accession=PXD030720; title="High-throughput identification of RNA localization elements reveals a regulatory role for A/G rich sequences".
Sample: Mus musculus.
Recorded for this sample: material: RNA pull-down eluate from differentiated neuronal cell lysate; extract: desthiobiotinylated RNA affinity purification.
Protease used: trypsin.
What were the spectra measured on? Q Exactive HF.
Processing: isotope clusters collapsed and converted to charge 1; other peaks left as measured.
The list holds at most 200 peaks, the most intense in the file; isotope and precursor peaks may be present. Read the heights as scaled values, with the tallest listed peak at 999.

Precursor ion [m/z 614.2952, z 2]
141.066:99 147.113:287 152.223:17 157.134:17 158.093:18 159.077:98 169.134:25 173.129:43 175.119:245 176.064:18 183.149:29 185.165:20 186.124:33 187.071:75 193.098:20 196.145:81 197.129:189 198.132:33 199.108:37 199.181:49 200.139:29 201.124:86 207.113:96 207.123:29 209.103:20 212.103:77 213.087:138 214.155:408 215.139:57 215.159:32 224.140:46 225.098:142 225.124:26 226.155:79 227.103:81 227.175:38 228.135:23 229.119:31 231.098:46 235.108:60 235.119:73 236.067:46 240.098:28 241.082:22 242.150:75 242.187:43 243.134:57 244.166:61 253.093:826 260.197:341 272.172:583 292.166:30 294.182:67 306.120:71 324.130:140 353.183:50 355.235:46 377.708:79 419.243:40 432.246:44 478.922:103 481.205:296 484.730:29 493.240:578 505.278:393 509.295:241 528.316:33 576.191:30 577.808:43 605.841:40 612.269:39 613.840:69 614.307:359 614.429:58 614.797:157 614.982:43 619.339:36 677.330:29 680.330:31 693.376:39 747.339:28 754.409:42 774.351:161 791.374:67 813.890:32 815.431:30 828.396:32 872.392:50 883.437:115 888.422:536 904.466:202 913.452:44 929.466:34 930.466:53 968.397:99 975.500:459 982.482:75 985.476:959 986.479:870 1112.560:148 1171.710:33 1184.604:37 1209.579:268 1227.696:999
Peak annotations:
- y1 +K, 147.113
- y2 +L, 260.197
- y4 +GD, 432.246
- y8, 904.466
- y9 +A, 975.500
- y10 +H, 1112.560
- b2 +DH, 253.093
- b3 +A, 324.130
- b9, 968.397
- y2-H2O, 242.187
- b3-H2O, 306.120
- a2, 225.098
Best candidate: DHATEELGDLK
Posterior probability: 99%
Other candidates: nothing close
Elemental formula: C51H82N14O21 | Calculated monoisotopic mass: 1226.5779 Da | Precursor mass error: -1.7 ppm | Bonds covered: 6 of 10 | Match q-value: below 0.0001 | Order not shown by the fragments: T4-L7, G8-D9